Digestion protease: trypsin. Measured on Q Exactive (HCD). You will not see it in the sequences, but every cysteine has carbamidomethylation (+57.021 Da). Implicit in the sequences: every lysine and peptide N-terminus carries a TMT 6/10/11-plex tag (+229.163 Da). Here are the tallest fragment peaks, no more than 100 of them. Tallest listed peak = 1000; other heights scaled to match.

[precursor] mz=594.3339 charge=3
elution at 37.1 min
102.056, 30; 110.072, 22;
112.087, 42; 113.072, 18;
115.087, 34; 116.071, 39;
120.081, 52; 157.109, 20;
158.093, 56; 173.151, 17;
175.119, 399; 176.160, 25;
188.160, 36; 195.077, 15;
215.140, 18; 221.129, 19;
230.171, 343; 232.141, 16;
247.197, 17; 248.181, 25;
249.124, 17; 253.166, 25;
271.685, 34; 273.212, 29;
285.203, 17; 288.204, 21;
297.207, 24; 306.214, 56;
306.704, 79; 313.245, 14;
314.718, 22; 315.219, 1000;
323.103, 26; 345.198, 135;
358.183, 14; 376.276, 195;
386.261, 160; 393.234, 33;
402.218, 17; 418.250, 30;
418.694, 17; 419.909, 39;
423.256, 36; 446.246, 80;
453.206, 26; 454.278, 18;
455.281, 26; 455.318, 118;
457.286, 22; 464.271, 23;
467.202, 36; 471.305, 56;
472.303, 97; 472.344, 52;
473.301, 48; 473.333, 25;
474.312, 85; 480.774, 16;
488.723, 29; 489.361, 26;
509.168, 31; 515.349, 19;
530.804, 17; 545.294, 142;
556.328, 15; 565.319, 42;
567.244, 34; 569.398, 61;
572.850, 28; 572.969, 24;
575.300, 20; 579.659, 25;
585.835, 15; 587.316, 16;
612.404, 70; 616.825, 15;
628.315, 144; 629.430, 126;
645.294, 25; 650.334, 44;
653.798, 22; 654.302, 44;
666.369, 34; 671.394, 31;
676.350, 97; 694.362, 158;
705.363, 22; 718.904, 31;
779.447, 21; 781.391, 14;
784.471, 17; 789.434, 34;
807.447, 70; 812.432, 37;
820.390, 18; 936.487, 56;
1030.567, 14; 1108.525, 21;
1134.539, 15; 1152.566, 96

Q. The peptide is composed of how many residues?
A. Length: 11 residues.

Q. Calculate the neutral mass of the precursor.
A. 1779.980 Da [(m/z − 1.00728) × 3].

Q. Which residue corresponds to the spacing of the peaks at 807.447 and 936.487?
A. The spacing comes out at 129.040. That corresponds to glutamate (E), residue mass 129.043.

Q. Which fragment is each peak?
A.
175.12  y1
629.43  y3
315.22  y3(2+)
423.26  y5(2+)
718.90  y10(2+)
345.20  b1
446.25  b2
694.36  b4
807.45  b5
936.49  b6
1152.57  b8
157.11  y1-18
158.09  y1-17
515.35  y2-17
612.40  y3-17
306.70  y3-17(2+)
585.84  y8-18(2+)
575.30  b3-18
676.35  b4-18
789.43  b5-18
418.25  a2
565.32  a3
666.37  a4
779.45  a5
215.14  internal TI
221.13  internal TF-28
249.12  internal TF
455.32  internal PK
671.39  internal TDPK
102.06  Imm-E
112.09  Imm-R-17
120.08  Imm-F
230.17  cleaved tag

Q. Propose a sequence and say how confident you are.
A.
1. DTFTIETDPKR - 0.99

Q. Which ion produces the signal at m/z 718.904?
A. The ion at m/z 718.904 is y10(2+), corresponding to the last 10 residues (TFTIETDPKR), charge 2+.

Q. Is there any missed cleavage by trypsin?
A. 1 missed: after K10.